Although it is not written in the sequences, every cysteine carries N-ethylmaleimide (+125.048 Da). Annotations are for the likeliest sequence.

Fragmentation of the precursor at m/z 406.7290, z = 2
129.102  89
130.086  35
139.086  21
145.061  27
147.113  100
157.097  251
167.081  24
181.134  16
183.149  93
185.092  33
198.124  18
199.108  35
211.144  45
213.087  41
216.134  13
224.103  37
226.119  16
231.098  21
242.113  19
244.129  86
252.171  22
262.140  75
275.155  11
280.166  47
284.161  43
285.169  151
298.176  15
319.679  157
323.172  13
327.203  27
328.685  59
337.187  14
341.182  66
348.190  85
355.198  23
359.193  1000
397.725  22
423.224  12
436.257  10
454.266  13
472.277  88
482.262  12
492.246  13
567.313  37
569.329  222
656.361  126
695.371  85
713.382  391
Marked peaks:
y_3 359.193
y_7 713.382
b_2 157.097
y_5 569.329
y_6-H2O++ 319.679
y_5++ 285.169
y_6 656.361
y_1 147.113
int. PI-CO 183.149
a_2 129.102
y_4 472.277
b_3 244.129
y_7-H2O++ 348.190
y_7-H2O 695.371
y_2 262.140
b_4 341.182
y_6++ 328.685
int. SPI-H2O 280.166
int. PI 211.144
int. PD 213.087
int. GSP-H2O 224.103
y_1-NH3 130.086
int. SP 185.092
int. GS 145.061
int. SP-H2O 167.081
int. GSPI 355.198
p-H2O++ 397.725
b_2-H2O 139.086
int. GSP 242.113
b_3-H2O 226.119
int. SPI 298.176
a_3 216.134
b_5 454.266
b_4-H2O 323.172
int. PIPD 423.224
b_5-H2O 436.257
Candidate: VGSPIPDK
Confidence: very high
Modifications: none; Formula: C36H61N9O12; Calculated mass: 811.4440 Da; Precursor error: -0.6 ppm; Explained intensity: 93%; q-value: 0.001; Precursor neutral mass: 811.443 Da; Order not fixed by the main ion series: none

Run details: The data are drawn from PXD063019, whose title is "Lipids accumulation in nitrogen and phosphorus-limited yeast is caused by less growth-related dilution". The study's record names Yarrowia lipolytica and Rhodotorula toruloides. Sample conditions: strain: IFO0880; material: cells; method: label-free data-dependent acquisition, Orbitrap Fusion Lumos. The enzyme used for digestion was trypsin. The fragments were produced by HCD.